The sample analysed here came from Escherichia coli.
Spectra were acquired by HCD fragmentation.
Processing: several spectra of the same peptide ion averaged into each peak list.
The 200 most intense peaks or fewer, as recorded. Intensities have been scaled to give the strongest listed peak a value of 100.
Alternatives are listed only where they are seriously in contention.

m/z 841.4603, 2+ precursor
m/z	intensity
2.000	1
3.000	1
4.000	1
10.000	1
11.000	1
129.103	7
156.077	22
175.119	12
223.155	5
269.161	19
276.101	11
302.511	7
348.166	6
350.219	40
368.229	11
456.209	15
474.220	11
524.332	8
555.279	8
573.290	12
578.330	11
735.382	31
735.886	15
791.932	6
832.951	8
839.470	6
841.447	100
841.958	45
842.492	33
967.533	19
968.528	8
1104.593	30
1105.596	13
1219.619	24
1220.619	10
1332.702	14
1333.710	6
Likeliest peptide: VLHLDHGASVEHVLR
How sure: 99%
Mods: none | Molecular formula: C74H120N24O21 | Monoisotopic mass: 1680.9060 Da | Bond coverage: 9 of 14 | Stretches of unproven order: G7-A8, S9-E11, H12-L14
Fragment annotation: y1+ 175.119, b3+ 350.219, y4+ 524.332, b5+ 578.330, y13++ 735.382, y13++ 13C 735.886, y14++ 791.932, precursor-NH3++ 832.951, y7+ 839.470, y9+ 967.533, y9+ 13C 968.528, y10+ 1104.593, y10+ 13C 1105.596, y11+ 1219.619, y11+ 13C 1220.619, y12+ 1332.702, y12+ 13C 1333.710